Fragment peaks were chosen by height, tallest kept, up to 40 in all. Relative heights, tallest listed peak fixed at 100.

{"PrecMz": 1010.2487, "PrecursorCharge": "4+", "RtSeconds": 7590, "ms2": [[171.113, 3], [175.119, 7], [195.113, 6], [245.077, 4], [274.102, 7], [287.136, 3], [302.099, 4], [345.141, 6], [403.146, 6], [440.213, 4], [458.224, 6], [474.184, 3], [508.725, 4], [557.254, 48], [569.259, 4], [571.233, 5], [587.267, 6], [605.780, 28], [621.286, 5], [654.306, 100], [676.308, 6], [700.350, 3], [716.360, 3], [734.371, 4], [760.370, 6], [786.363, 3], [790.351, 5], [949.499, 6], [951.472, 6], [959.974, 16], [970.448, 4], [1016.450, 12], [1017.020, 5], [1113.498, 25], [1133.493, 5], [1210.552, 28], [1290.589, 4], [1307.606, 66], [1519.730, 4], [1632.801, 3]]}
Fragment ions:
mz,ion
654.31,y12²⁺
1307.61,y12
557.25,y10²⁺
1210.55,y11
605.78,y11²⁺
1113.50,y10
959.97,b19²⁺
1016.45,y9
175.12,y1
274.10,internal-TGD
760.37,b15²⁺
195.11,internal-PP
403.15,internal-DATD
949.50,b9
676.31,y6
345.14,internal-GATD
458.22,b5
621.29,b6
790.35,y7
571.23,internal-PADATD
734.37,b7
245.08,internal-DE
1290.59,y12-NH3
1519.73,b15
302.10,internal-GDE
508.73,y9²⁺
440.21,b5-H2O
1632.80,b16
287.14,internal-TNA
716.36,b7-H2O
171.11,b2
Possible identities: {"IGATDYLSKPADATDITNALLATGDELPPPPENPMSADR": "90%"}
Mods: none
Mass error: +2.0 ppm
Backbone bonds with an ion: 15 of 38
Protein: Photosynthetic apparatus regulatory protein RegA (regA, A0A5C6)
Neutral mass: 4036.966 Da
Order not shown by the fragments: I1-G2, A3-D5, S8-K9, P10-D15, T17-A19, L20-L27, P31-E32, P34-D38

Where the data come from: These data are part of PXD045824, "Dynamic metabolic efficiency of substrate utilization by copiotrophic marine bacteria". Species in the dataset: Alteromonas macleodii and Ruegeria pomeroyi DSS-3. Digested with trypsin. The spectra were recorded on Orbitrap Fusion.